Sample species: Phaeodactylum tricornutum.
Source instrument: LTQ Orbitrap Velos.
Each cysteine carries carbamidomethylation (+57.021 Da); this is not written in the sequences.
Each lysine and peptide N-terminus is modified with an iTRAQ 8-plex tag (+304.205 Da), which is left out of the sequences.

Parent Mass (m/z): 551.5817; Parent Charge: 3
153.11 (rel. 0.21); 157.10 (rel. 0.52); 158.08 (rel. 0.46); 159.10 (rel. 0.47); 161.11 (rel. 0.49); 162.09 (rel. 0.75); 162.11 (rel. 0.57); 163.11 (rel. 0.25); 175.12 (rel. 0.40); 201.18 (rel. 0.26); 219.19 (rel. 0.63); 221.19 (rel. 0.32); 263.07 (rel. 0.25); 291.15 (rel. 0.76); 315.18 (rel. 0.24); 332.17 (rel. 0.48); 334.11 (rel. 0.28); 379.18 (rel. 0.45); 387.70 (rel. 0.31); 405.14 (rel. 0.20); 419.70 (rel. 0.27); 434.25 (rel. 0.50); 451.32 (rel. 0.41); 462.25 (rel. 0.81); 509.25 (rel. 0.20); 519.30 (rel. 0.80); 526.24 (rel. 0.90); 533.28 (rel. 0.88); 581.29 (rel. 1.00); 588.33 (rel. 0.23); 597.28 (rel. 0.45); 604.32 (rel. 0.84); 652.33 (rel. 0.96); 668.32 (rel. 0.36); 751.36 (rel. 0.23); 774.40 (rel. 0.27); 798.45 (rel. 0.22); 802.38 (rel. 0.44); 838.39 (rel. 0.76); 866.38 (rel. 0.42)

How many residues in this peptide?
12 amino acid residues.

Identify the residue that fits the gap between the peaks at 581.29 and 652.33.
A residue mass of 71.04, that of alanine (A), matches the observed gap of 71.04.

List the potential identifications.
EM(+15.99)AADM(+15.99)AAFGM(+15.99)R
Certainty: 99%

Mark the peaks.
175.12 y(1)
315.18 y(3)-CH4SO
334.11 int ADM(+15.99)
379.18 y(3)
405.14 int M(+15.99)AAD
434.25 b(1)
462.25 y(4)-CH4SO
526.24 y(4)
533.28 y(5)-CH4SO
581.29 b(2)
588.33 b(3)-CH4SO
597.28 y(5)
604.32 y(6)-CH4SO
652.33 b(3)
668.32 y(6)
751.36 y(7)-CH4SO
774.40 b(5)-CH4SO
838.39 b(5)
866.38 y(8)-CH4SO

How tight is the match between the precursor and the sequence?
The error is -4.7 ppm relative to the theoretical m/z of 551.5843.